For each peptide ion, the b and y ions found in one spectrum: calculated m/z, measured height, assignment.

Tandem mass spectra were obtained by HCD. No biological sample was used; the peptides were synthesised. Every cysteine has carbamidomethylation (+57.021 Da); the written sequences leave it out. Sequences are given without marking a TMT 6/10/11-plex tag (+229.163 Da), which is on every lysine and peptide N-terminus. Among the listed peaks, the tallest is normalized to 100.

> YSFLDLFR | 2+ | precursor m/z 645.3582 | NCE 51
175.119 / 100 <y1>
322.187 / 15 <y2>
393.234 / 40 <b1>
435.271 / 45 <y3>
480.266 / 64 <b2>
550.298 / 3 <y4>
627.334 / 39 <b3>
663.382 / 2 <y5>
740.418 / 9 <b4>
855.445 / 26 <b5>
897.483 / 2 <y7>

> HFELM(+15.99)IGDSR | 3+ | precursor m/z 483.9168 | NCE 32
175.119 / 6 <y1>
184.118 / 3 <b1²⁺>
257.652 / 10 <b2²⁺>
262.151 / 100 <y2>
274.145 / 1 <y5²⁺>
322.174 / 67 <b3²⁺>
347.663 / 4 <y6²⁺>
367.229 / 53 <b1>
377.178 / 7 <y3>
378.716 / 59 <b4²⁺>
404.205 / 2 <y7²⁺>
434.199 / 59 <y4>
452.233 / 34 <b5²⁺>
514.298 / 21 <b2>
547.283 / 62 <y5>
643.340 / 71 <b3>
694.319 / 21 <y6>
756.424 / 26 <b4>
807.403 / 6 <y7>
903.460 / 8 <b5>
936.445 / 1 <y8>

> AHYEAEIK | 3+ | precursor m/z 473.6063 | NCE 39
301.168 / 64 <b3²⁺>
365.690 / 34 <b4²⁺>
376.276 / 100 <y1>
401.208 / 9 <b5²⁺>
465.730 / 5 <b6²⁺>
489.360 / 67 <y2>
522.272 / 51 <b7²⁺>
618.402 / 47 <y3>
689.440 / 41 <y4>
730.372 / 3 <b4>
818.482 / 22 <y5>
930.452 / 1 <b6>
981.545 / 3 <y6>

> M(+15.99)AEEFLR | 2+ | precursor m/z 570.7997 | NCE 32
175.119 / 100 <y1>
288.203 / 6 <y2>
377.206 / 10 <b1>
435.271 / 43 <y3>
448.243 / 5 <b2>
564.314 / 50 <y4>
577.285 / 14 <b3>
693.357 / 14 <y5>
706.328 / 43 <b4>
764.394 / 71 <y6>
853.396 / 47 <b5>
966.480 / 18 <b6>

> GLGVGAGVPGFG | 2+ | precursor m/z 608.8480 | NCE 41
223.108 / 20 <y2>
280.129 / 5 <y3>
287.192 / 8 <b1>
377.182 / 25 <y4>
400.276 / 11 <b2>
457.297 / 25 <b3>
556.366 / 20 <b4>
613.387 / 36 <b5>
684.424 / 46 <b6>
741.446 / 100 <b7>
840.514 / 12 <b8>
994.588 / 1 <b10>

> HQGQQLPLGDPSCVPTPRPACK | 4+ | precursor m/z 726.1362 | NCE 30
340.688 / 9 <b4²⁺>
367.229 / 4 <b1>
376.276 / 4 <y1>
404.717 / 91 <b5²⁺>
461.259 / 35 <b6²⁺>
533.616 / 4 <y12³⁺>
578.329 / 17 <y8²⁺>
652.351 / 4 <b10²⁺>
661.011 / 26 <y16³⁺>
680.368 / 13 <b4>
707.878 / 4 <y10²⁺>
751.394 / 9 <y11²⁺>
799.921 / 91 <y12²⁺>
808.426 / 17 <b5>
857.434 / 9 <y13²⁺>
885.945 / 30 <y14²⁺>
921.510 / 30 <b6>
942.487 / 13 <y15²⁺>
991.013 / 100 <y16²⁺>
1047.556 / 4 <y17²⁺>
1303.696 / 4 <b10>

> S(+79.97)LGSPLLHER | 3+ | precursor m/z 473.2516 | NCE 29
175.119 / 19 <y1>
221.114 / 21 <y3²⁺>
277.656 / 21 <y4²⁺>
304.162 / 15 <y2>
334.198 / 3 <y5²⁺>
382.724 / 85 <y6²⁺>
397.169 / 7 <b1>
426.240 / 6 <y7²⁺>
441.220 / 89 <y3>
510.253 / 5 <b2>
554.305 / 100 <y4>
567.274 / 22 <b3>
654.306 / 35 <b4>
667.389 / 30 <y5>
764.441 / 26 <y6>
851.473 / 2 <y7>
864.443 / 18 <b6>
977.527 / 3 <b7>

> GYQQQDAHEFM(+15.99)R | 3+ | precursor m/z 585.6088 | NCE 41
175.119 / 24 <y1>
287.192 / 28 <b1>
322.154 / 1 <y2>
368.166 / 9 <y5²⁺>
403.684 / 1 <y6²⁺>
450.255 / 100 <b2>
469.223 / 6 <y3>
578.314 / 88 <b3>
598.265 / 11 <y4>
643.802 / 5 <b9²⁺>
706.372 / 32 <b4>
735.324 / 4 <y5>
834.431 / 6 <b5>
921.388 / 2 <y7>
949.458 / 41 <b6>
1020.495 / 18 <b7>

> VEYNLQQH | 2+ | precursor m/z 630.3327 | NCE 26
156.077 / 67 <y1>
284.135 / 17 <y2>
329.239 / 3 <b1>
412.194 / 3 <y3>
458.281 / 8 <b2>
525.278 / 4 <y4>
735.387 / 39 <b4>
848.472 / 40 <b5>
931.427 / 4 <y7>
976.530 / 88 <b6>
1104.589 / 100 <b7>

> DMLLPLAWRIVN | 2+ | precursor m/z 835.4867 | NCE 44
133.061 / 5 <y1>
232.129 / 3 <y2>
345.197 / 100 <b1>
476.238 / 93 <b2>
501.314 / 3 <y4>
589.322 / 89 <b3>
663.384 / 17 <b9²⁺>
687.394 / 3 <y5>
702.406 / 92 <b4>
719.926 / 3 <b10²⁺>
758.431 / 3 <y6>
769.460 / 2 <b11²⁺>
799.459 / 6 <b5>
871.515 / 1 <y7>
912.543 / 16 <b6>
968.568 / 14 <y8>
983.580 / 12 <b7>
1081.652 / 4 <y9>
1169.659 / 1 <b8>
1194.736 / 2 <y10>
1325.776 / 4 <y11>

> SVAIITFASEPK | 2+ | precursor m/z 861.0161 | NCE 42
317.202 / 53 <b1>
376.276 / 15 <y1>
416.271 / 49 <b2>
473.328 / 100 <y2>
487.308 / 99 <b3>
600.392 / 50 <b4>
602.371 / 5 <y3>
689.403 / 7 <y4>
713.476 / 16 <b5>
760.440 / 5 <y5>
814.524 / 8 <b6>
907.509 / 3 <y6>
961.592 / 2 <b7>
1008.556 / 4 <y7>
1032.629 / 3 <b8>
1119.661 / 1 <b9>
1121.640 / 1 <y8>